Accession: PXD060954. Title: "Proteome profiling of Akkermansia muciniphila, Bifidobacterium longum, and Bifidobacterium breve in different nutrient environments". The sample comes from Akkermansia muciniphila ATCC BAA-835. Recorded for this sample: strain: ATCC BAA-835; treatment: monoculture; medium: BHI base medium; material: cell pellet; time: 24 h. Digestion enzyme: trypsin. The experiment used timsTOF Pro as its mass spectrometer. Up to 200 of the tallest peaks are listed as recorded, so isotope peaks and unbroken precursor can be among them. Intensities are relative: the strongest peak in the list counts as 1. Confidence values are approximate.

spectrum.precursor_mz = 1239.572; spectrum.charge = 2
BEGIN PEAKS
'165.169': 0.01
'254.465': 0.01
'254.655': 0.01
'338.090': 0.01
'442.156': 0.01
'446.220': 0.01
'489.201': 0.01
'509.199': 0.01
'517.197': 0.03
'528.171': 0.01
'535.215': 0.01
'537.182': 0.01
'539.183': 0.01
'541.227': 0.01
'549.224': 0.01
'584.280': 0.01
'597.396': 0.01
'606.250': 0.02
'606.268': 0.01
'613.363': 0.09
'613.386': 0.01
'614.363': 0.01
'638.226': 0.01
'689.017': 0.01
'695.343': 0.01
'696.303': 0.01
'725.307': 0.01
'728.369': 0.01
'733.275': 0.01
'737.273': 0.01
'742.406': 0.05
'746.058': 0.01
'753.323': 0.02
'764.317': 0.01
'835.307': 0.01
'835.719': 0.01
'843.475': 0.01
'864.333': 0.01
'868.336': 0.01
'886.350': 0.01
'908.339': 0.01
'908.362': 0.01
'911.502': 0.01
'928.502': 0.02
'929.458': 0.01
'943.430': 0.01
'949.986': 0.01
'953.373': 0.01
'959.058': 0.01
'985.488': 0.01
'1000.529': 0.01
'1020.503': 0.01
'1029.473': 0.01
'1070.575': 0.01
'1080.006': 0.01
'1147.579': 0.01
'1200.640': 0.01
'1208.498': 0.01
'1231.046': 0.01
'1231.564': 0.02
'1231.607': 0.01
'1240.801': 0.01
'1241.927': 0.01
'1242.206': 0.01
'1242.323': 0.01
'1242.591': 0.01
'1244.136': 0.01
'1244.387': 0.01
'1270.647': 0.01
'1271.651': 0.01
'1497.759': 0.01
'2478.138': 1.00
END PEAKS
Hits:
#1 GDFTNAFDGGPEAEAASVEPLVER 0.90
Modified residues: none
Monoisotopic mass: 2477.1347 Da
Share of listed intensity explained: 80%
Protein match: NADH:flavin oxidoreductase/NADH oxidase (Amuc_1951, B2UNP8)
Protein's organism: Akkermansia muciniphila
Neutral mass: 2477.129 Da
Residues whose order the peaks leave open: G1-F3, G9-E12, A13-E14, S17-V18, P20-R24
Marked peaks: {"613.363": "y5", "742.406": "y6", "928.502": "y8", "1070.575": "y10", "1270.647": "y12", "1029.473": "y20^2+", "1080.006": "y21^2+", "535.215": "b5", "606.250": "b6", "753.323": "b7", "868.336": "b8", "1208.498": "b12", "517.197": "b5-18", "908.339": "b9-17", "1231.046": "p-17^2+", "2478.138": "p", "614.363": "y5 iso1", "1271.651": "y12 iso1"}